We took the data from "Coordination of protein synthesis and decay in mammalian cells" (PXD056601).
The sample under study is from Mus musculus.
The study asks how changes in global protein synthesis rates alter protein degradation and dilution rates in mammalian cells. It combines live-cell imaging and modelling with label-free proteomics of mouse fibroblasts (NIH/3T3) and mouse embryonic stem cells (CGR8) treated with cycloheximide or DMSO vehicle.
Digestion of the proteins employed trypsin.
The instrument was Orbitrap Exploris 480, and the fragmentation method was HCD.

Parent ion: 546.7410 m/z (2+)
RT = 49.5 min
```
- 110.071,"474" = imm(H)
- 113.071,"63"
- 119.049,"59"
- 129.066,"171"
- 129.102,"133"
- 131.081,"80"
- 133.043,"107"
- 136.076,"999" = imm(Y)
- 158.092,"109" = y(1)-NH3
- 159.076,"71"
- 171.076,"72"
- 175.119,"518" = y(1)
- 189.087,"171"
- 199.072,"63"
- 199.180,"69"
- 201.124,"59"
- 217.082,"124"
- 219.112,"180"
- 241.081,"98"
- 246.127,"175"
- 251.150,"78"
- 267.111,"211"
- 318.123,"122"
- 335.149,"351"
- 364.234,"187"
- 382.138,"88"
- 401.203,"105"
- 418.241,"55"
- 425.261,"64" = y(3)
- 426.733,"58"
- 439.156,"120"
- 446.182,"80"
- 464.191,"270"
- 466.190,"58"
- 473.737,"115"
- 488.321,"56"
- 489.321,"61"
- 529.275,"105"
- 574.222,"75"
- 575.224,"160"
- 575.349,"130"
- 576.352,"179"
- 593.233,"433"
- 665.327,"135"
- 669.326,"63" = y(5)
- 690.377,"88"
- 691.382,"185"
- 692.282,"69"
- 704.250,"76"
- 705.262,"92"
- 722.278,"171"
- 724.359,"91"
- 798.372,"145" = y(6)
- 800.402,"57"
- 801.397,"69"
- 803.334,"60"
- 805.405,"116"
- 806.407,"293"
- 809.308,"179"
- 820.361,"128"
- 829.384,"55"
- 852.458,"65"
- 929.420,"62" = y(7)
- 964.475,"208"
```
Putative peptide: YMEEDLHR [99%]
PTMs: none
Chemical formula: C46H69N13O16S
Calculated mass: 1091.4706 Da
Explained intensity: 26%
Bond coverage: 5 of 7
Protein match: Golgin subfamily A member 5 (Golga5, Q9QYE6)
Position in protein: 542-549
Taxon: Mus musculus
Precursor neutral mass: 1091.467 Da
Probable co-eluting peptide: GAGTDDSTLVR, charge 2, m/z 546.27; its peaks: b(2) at 129.066; y(4) at 488.321; y(5) at 575.349; y(6) at 690.377; y(7) at 805.405